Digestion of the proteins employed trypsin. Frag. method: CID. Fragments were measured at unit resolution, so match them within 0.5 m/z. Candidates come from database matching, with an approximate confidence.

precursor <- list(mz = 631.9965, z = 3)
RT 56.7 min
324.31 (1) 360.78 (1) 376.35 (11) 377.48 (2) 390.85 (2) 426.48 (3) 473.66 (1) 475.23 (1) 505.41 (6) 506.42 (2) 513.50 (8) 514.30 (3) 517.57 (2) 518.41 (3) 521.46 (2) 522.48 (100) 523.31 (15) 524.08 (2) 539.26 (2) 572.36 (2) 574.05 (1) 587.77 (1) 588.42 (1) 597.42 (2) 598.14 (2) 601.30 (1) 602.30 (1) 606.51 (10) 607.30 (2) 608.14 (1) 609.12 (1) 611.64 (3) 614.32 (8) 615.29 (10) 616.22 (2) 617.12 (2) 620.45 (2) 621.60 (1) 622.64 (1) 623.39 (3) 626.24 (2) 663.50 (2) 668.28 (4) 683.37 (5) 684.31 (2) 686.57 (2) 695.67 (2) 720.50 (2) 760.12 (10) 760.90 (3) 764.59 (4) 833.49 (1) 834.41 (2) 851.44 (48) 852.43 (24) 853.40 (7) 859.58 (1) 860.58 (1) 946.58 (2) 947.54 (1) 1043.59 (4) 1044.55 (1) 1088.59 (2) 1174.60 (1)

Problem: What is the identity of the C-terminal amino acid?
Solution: Lysine [K].

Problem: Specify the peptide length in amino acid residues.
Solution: 16 residues long.

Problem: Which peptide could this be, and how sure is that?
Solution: PGLVDSNPAPPESQEK(+229.16) (99%)

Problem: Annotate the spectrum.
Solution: 522.48 y(7)^2+, 851.44 b(9), 852.43 b(9) M+1, 376.35 y(1), 760.12 b(15)^2+, 606.51 y(9)^2+, 615.29 y(3)-H2O, 505.41 y(2), 683.37 b(7), 1043.59 y(7), 764.59 y(12)^2+, 426.48 b(9)^2+, 626.24 p-H2O^3+, 834.41 b(9)-NH3, 686.57 b(14)-H2O^2+, 684.31 b(7) M+1, 506.42 y(2) M+1, 616.22 y(3)-H2O M+1, 377.48 y(1) M+1, 1044.55 y(7) M+1

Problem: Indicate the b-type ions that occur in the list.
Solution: b7, b9 and b15.